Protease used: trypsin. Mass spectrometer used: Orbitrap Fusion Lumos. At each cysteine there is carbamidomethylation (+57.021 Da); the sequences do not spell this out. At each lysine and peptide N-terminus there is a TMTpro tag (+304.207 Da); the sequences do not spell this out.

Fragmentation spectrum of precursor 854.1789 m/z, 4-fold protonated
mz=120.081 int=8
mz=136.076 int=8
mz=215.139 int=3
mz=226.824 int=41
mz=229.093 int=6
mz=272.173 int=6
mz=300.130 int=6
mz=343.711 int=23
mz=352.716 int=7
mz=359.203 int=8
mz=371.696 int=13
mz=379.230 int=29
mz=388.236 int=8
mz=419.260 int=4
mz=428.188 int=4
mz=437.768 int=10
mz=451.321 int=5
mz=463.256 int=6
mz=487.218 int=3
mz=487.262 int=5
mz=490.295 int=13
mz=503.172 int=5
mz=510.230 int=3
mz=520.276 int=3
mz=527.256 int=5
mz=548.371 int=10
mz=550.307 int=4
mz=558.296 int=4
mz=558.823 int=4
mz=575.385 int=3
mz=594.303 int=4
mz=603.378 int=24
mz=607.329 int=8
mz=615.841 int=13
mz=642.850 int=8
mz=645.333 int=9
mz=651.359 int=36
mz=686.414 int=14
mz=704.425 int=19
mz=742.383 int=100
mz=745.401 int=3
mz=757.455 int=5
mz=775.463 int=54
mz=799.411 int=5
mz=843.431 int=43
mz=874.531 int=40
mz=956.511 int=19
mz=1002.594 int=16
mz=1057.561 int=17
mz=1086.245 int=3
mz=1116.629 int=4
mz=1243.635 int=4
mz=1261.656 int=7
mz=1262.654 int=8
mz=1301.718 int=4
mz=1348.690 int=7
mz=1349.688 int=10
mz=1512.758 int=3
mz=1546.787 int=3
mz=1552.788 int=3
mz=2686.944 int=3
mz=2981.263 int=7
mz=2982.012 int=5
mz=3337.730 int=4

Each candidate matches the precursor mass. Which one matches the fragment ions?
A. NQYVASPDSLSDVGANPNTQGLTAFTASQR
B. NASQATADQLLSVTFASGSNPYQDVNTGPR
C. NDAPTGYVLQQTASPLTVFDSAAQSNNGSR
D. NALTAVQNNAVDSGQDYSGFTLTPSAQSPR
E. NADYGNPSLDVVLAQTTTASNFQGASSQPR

Option D, NALTAVQNNAVDSGQDYSGFTLTPSAQSPR. Matched ions (b and y): 1 for A, 3 for B, 1 for C, 21 for D and 5 for E.

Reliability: firm, 99%
Peak annotations: 120.08 immonium F | 136.08 immonium Y | 215.14 int. LT | 229.09 int. NN | 272.17 y2 | 300.13 int. NNA | 359.20 y3 | 371.70 y7++ | 419.26 b1 | 428.19 int. QNNA | 463.26 int. FTLT | 487.26 y4 | 490.30 b2 | 520.28 y10-H2O++ | 558.30 y5 | 575.39 a3 | 594.30 y11-NH3++ | 603.38 b3 | 645.33 y6 | 686.41 b4-H2O | 704.43 b4 | 742.38 y7 | 757.46 b5-H2O | 775.46 b5 | 843.43 y8 | 874.53 b6 | 956.51 y9 | 1002.59 b7 | 1057.56 y10 | 1116.63 b8 | 1243.64 y12-H2O | 1261.66 y12 | 1262.65 y12 M+1 | 1301.72 b10 | 1348.69 y13 | 1349.69 y13 M+1